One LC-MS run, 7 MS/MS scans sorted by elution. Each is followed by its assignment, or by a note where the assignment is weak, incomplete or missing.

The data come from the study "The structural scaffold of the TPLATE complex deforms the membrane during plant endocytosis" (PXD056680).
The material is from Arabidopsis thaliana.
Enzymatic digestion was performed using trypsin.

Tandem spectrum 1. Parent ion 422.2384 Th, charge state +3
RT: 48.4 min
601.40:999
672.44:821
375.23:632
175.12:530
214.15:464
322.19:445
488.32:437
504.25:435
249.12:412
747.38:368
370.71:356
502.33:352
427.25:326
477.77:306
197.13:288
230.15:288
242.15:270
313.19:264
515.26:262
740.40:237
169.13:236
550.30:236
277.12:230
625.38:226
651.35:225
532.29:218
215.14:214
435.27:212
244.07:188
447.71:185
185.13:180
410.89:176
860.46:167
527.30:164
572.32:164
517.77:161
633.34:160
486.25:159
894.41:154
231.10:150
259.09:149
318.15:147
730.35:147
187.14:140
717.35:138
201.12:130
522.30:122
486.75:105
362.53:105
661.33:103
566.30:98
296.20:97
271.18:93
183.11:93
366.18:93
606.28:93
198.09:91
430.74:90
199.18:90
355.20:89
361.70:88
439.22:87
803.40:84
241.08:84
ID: NPVTLDHLSLR
ID confidence: confident, 99%
Mass error: -0.1 ppm
Share of listed intensity explained: 25%
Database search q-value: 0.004
Neutral mass: 1263.693 Da
Stretches of unproven order: N1-P2, S9-L10
Assignments: {"175.12": "y_1", "271.18": "y_2-NH3", "313.19": "y_5++", "361.70": "y_6-H2O++", "366.18": "internal-LDH", "370.71": "y_6++", "375.23": "y_3", "427.25": "y_7++", "477.77": "y_8++", "488.32": "y_4", "527.30": "y_9++", "625.38": "y_5", "740.40": "y_6"}

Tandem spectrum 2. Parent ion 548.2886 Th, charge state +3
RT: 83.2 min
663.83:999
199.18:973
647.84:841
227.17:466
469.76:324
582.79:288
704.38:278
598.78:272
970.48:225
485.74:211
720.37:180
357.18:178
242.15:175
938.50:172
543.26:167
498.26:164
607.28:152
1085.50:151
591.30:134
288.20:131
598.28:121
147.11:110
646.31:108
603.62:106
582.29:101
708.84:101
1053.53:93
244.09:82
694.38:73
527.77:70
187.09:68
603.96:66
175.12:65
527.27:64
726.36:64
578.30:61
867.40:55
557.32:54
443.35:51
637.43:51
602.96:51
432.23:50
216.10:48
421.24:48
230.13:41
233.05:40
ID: unknown
Neutral mass: 1641.844 Da

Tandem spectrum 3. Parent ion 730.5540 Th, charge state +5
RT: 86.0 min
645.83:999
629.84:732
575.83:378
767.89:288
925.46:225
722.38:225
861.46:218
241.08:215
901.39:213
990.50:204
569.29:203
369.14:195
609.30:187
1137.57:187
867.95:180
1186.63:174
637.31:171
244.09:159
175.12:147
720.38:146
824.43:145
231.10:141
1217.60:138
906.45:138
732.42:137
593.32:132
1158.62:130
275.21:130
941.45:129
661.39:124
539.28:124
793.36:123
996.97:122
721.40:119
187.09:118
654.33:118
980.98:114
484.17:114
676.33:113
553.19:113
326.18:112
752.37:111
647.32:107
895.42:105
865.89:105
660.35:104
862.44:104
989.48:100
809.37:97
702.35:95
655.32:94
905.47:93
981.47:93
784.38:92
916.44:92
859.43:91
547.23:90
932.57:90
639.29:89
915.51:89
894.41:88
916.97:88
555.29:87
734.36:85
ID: not identified
Neutral mass: 3647.734 Da

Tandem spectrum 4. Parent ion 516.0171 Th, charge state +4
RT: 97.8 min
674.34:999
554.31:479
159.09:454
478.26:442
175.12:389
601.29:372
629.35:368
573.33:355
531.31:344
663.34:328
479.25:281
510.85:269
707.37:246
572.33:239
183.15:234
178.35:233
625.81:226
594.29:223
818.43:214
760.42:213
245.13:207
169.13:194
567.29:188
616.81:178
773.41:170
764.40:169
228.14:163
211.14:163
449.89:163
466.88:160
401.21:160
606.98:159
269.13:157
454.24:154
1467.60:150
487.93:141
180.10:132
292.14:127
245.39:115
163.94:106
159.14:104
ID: FPVQELPGHTHWTWAVR
ID confidence: probable, 90%
Mass error: +0.6 ppm
Share of listed intensity explained: 42%
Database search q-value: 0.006
Neutral mass: 2060.039 Da
Stretches of unproven order: V3-E5, G8-H11, W12-T13, W14-V16
Assignments: {"159.09": "immonium W", "175.12": "y_1", "245.13": "b_2", "292.14": "internal-PGH", "401.21": "y_6-NH3++", "449.89": "y_11+++", "454.24": "b_4-H2O", "479.25": "y_16++++", "531.31": "y_4", "601.29": "b_5", "616.81": "y_10-H2O++", "625.81": "y_10++", "674.34": "y_11++", "818.43": "y_6"}

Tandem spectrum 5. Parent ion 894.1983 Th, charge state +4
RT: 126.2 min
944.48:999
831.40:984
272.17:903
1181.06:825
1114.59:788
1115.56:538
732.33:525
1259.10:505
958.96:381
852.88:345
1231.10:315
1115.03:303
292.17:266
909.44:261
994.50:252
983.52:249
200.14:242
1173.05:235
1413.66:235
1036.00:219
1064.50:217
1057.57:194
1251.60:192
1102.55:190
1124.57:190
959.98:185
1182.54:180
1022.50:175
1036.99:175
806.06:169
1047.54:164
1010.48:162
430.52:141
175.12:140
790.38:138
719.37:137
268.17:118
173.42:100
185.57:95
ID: none found
Neutral mass: 3572.764 Da

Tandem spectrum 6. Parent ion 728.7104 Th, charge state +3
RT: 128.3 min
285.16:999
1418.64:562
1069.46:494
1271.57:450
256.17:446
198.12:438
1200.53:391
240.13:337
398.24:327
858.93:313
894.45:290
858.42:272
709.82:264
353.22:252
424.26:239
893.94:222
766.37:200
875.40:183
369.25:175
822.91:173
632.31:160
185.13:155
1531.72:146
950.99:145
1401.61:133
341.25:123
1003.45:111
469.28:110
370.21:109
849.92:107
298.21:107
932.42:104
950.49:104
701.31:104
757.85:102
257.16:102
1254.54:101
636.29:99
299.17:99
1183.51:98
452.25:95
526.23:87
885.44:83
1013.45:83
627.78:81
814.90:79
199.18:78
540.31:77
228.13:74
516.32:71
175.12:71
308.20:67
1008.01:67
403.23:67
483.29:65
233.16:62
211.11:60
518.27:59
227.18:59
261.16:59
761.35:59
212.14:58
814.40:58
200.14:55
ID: none found
Neutral mass: 2183.109 Da

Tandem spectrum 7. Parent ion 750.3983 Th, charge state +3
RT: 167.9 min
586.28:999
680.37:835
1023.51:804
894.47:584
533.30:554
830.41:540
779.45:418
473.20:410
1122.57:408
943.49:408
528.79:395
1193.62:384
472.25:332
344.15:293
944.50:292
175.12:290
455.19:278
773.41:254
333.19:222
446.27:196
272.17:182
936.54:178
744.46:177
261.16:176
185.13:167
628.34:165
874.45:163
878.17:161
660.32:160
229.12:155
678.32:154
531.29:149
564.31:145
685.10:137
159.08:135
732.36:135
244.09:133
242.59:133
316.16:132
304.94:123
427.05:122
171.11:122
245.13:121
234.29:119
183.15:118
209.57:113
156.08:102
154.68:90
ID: no peptide assigned
Neutral mass: 2248.173 Da